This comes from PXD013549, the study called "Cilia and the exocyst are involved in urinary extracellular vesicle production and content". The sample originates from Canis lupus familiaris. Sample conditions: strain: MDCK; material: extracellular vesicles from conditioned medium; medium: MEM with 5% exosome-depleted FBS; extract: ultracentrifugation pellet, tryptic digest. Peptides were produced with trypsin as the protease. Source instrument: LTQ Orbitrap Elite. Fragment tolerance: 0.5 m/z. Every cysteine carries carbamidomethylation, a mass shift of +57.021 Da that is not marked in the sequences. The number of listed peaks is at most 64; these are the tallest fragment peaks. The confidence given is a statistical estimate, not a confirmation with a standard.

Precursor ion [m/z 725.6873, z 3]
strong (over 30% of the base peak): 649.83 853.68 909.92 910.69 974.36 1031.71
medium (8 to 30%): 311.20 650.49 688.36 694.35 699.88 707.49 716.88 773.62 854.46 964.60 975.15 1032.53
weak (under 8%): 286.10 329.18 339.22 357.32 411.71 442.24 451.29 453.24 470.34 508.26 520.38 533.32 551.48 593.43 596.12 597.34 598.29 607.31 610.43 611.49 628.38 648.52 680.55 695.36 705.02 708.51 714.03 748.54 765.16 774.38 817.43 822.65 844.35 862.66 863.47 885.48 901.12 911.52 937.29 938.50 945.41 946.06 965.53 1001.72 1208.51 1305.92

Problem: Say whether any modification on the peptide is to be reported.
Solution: No reportable modification.

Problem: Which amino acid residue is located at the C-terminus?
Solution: R, that is, arginine.

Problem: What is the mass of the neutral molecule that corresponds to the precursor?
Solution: First m/z − 1.00728, then × 3: 2174.040 Da.

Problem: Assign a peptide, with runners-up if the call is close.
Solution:
- LDGALCSYTEKDKQDYLR | 0.99

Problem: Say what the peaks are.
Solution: 286.10 (b3), 339.22 (b4-H2O), 357.32 (b4), 451.29 (y3), 470.34 (b5), 648.52 (y10++), 649.83 (y16+++), 688.36 (y17+++), 694.35 (y5), 695.36 (y5 iso1), 773.62 (y12++), 853.68 (y13++), 909.92 (y14++), 945.41 (y15++), 974.36 (y16++), 1031.71 (y17++)

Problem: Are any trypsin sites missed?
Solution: 2 skipped, after K11 and K13.